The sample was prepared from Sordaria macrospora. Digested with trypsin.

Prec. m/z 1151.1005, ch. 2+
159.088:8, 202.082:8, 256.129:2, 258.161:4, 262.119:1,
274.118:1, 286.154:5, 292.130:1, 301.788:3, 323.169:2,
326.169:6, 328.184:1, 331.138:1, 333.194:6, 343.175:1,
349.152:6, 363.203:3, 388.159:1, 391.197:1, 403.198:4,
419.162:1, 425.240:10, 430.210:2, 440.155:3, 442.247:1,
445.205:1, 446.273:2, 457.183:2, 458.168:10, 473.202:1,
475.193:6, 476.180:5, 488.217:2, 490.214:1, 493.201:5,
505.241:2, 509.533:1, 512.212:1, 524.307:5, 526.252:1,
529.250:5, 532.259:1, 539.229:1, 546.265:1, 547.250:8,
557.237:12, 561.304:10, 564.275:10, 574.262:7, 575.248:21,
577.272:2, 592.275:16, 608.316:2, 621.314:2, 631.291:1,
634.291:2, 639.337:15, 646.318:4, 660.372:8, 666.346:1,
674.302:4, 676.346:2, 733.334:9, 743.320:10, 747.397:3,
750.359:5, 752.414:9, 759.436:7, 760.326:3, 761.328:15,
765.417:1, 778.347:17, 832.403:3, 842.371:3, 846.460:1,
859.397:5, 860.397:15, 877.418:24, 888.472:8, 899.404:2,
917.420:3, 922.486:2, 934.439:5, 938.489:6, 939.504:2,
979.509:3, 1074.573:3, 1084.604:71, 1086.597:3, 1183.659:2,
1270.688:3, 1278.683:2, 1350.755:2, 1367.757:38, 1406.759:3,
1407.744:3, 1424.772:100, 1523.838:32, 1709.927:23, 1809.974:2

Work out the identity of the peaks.
333.194: y2, 446.273: y3, 561.304: y4, 660.372: y5, 759.436: y6, 888.472: y7, 1084.604: y9, 1183.659: y10, 1270.688: y11, 1367.757: y12, 1424.772: y13, 1523.838: y14, 1709.927: y15, 202.082: b2, 349.152: b3, 493.201: b5, 592.275: b6, 778.347: b7, 877.418: b8, 934.439: b9, 1350.755: y12-NH3, 1406.759: y13-H2O, 1407.744: y13-NH3, 846.460: y15-H2O(2+), 331.138: b3-H2O, 419.162: b4-NH3, 475.193: b5-H2O, 476.180: b5-NH3, 574.262: b6-H2O, 575.248: b6-NH3, 760.326: b7-H2O, 761.328: b7-NH3, 859.397: b8-H2O, 860.397: b8-NH3, 917.420: b9-NH3, 564.275: a6, 750.359: a7, 258.161: int VW-CO, 262.119: int NF, 274.118: int FSG-H2O, 286.154: int VW, 292.130: int FSG, 326.169: int PVE, 328.184: int VEV, 343.175: int GVW, 391.197: int FSGV, 425.240: int VPVE, 430.210: int SGVW, 442.247: int GVWV, 524.307: int PVEVV, 639.337: int PVEVVD

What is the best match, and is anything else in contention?
SNFSGVWVGPSVPVEVVDLWK
Probability correct: 99%
Other candidates: nothing close

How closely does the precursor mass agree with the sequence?
That is an error of +1.0 ppm, since the calculated m/z is 1151.0993.

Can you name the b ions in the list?
b2, b3, b5, b6, b7, b8 and b9.

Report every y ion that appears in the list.
y2, y3, y4, y5, y6, y7, y9, y10, y11, y12, y13, y14 and y15.

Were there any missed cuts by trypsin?
No.